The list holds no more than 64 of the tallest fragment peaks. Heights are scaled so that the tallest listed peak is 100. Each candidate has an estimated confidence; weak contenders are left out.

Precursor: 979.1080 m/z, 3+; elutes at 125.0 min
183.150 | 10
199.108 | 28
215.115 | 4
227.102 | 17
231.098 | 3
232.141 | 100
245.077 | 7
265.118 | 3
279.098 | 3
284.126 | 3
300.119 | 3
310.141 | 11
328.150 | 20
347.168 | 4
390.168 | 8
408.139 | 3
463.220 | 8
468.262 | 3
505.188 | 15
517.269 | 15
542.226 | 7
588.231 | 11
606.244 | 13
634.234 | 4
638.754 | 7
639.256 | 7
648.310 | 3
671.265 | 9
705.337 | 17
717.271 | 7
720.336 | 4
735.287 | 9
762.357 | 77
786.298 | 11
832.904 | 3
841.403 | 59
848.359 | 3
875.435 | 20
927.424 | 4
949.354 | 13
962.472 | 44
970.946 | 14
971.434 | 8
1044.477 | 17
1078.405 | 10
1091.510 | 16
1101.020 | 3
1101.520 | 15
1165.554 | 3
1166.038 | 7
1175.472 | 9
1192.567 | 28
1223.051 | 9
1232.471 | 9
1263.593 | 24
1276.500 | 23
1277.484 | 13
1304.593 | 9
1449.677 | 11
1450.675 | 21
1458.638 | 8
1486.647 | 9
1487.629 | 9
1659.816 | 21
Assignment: TPEYDELFSGDPIWATESIGGMGLDGR with a sodium ion in place of a proton (+21.982 Da) (unlocalised), probability 90%
Assigned peaks: [(232.141, "y2"), (347.168, "y3"), (517.269, "y5"), (648.310, "y6"), (705.337, "y7"), (762.357, "y8"), (875.435, "y9"), (962.472, "y10"), (1091.510, "y11"), (1192.567, "y12"), (1263.593, "y13"), (1449.677, "y14"), (1659.816, "y16"), (927.424, "y18++"), (970.946, "y19++"), (1044.477, "y20++"), (1101.020, "y21++"), (1165.554, "y22++"), (1223.051, "y23++"), (1304.593, "y24++"), (199.108, "b2"), (328.150, "b3"), (606.244, "b5"), (735.287, "b6"), (848.359, "b7"), (1276.500, "b11"), (1486.647, "b13"), (215.115, "y2-NH3"), (310.141, "b3-H2O"), (588.231, "b5-H2O"), (717.271, "b6-H2O"), (1458.638, "a13"), (227.102, "int. PE"), (231.098, "int. TE"), (245.077, "int. DE"), (279.098, "int. YD"), (390.168, "int. PEY"), (408.139, "int. EYD"), (468.262, "int. PIWA"), (634.234, "int. PEYDE")]

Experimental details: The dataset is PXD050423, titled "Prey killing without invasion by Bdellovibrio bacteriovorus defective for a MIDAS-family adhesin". Sample details: organism: Escherichia coli prey with Bdellovibrio bacteriovorus predator; strain: B. bacteriovorus HD100 Δbd0875 on E. coli S17-1; material: empty bdelloplasts enriched by Percoll gradient; genotype: predator deletion of bd0875 (MIDAS adhesin). Enzymatic digestion was performed using trypsin. For these measurements the instrument was Q Exactive and fragmentation was done by HCD.